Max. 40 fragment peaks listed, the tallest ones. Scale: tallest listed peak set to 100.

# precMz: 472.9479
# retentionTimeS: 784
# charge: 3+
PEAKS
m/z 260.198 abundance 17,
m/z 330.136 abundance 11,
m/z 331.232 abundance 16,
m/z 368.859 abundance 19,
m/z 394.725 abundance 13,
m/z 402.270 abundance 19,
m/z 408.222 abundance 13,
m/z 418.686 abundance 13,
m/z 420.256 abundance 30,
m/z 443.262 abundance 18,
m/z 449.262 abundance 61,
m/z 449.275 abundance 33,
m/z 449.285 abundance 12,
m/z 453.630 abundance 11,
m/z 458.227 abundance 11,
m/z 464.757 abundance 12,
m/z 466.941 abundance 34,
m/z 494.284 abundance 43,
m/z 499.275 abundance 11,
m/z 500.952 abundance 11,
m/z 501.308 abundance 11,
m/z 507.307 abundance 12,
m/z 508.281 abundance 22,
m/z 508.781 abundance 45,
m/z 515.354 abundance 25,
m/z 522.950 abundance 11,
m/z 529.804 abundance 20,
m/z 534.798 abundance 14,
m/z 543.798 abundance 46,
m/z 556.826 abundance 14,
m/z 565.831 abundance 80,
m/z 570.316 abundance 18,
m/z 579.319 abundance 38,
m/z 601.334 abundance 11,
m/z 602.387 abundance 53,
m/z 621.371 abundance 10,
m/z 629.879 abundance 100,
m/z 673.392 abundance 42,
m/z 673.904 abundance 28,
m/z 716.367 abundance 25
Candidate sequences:
* ASKERSGVSLAALK (prob. 99%)
Modifications: none | Formula: C60H109N19O20 | Precursor error: +8.6 ppm | Observed mass: 1415.822 Da | Order not fixed by the main ion series: R5-G7, L13-K14
Assignments: 629.879 [y12++] | 565.831 [y11++] | 449.262 [y13+++] | 602.387 [y6] | 543.798 [b11++] | 673.392 [y13++] | 579.319 [b12++] | 466.941 [prec-H2O+++] | 420.256 [y12+++] | 515.354 [y5] | 716.367 [b7] | 508.281 [b10++] | 402.270 [y4] | 570.316 [b12-H2O++] | 260.198 [y2] | 331.232 [y3] | 556.826 [y11-H2O++] | 534.798 [b11-H2O++] | 408.222 [b8++] | 501.308 [y10++] | 499.275 [b10-H2O++] | 621.371 [y12-NH3++]

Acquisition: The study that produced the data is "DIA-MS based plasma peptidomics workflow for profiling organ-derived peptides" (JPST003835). The analysed material came from Mus musculus. Conditions of this sample: material: cerebellum; extract: endogenous peptide extract. Enzyme field: none; sample not digested. Acquisition was done on timsTOF HT.